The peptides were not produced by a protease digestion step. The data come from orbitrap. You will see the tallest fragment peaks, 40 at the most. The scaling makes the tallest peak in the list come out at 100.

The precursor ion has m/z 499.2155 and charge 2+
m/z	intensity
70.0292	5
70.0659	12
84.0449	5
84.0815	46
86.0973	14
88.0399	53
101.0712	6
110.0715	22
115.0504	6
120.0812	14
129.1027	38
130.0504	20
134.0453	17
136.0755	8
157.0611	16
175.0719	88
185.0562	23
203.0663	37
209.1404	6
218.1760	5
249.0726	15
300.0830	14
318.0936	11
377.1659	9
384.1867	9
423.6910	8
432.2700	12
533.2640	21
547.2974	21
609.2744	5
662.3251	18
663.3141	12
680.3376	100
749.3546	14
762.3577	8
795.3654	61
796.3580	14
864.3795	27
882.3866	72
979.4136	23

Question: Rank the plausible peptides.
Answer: DSDFRKDD, probability 99%

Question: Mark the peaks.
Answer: 84.08 K-NH3 immonium; 88.04 a1; 120.08 F immonium; 134.05 y1; 175.07 a2; 185.06 b2-H2O; 203.07 b2; 249.07 y2; 300.08 b3-H2O; 318.09 b3; 377.17 y3; 423.69 b7-H2O++; 432.27 internal-FRK; 533.26 y4; 547.30 internal-DFRK; 662.33 y5-H2O; 663.31 y5-NH3; 680.34 y5; 749.35 b6; 795.37 y6; 864.38 b7; 882.39 y7

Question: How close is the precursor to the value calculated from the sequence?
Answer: The deviation from the calculated m/z of 499.2147 is +1.6 ppm.

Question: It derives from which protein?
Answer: Vezatin (VEZT, Q9HBM0), residues 553 to 560.

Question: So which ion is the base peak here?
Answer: m/z 680.3376 is y5: the last 5 residues (FRKDD), charge 1+.

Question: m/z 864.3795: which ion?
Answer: For m/z 864.3795, the assignment is b7: the first 7 residues (DSDFRKD), charge 1+.